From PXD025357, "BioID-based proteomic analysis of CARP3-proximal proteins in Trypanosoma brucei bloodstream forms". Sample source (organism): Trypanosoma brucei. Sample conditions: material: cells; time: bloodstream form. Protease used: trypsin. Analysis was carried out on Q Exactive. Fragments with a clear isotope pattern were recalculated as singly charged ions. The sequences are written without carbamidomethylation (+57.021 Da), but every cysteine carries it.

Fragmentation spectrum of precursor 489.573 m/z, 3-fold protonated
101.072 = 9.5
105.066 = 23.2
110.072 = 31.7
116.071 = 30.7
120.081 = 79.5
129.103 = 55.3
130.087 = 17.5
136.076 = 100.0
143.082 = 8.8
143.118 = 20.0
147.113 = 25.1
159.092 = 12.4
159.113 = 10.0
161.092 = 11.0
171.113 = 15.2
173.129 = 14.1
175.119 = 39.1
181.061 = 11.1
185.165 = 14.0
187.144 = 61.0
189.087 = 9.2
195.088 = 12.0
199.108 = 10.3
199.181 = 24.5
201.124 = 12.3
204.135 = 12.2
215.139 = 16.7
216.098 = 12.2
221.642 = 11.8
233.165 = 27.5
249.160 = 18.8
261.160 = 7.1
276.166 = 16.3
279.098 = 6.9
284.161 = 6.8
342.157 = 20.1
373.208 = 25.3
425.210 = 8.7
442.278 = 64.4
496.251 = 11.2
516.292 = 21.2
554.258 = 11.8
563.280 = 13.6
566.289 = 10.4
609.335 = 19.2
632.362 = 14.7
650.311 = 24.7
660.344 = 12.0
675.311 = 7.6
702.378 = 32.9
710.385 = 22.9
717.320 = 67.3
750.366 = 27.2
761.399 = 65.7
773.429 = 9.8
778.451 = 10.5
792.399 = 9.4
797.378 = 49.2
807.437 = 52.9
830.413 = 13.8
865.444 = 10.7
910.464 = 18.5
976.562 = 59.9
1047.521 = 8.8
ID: SQFGHIFSSAETR
Posterior probability: 99%
Other possibilities: none in contention
PTMs: none
Elemental formula: C64H95N19O21
Calculated mass: 1465.6950 Da
Matched intensity: 20%
Bond coverage: 8 of 12
Protein match: Acetyl-CoA carboxylase, putative (Tb08.10K10.720, Q57YR7)
Taxon: Trypanosoma brucei
Cleavage: one end was not made by the enzyme
Residues whose order the peaks leave open: S1-Q2, F3-G4, S9-E11
Peak assignments: 101.072 is immonium Q | 110.072 is immonium H | 120.081 is immonium F | 175.119 is y1 | 216.098 is b2 | 276.166 is y2 | 563.280 is y5 | 650.311 is y6 | 797.378 is y7 | 910.464 is y8 | 1047.521 is y9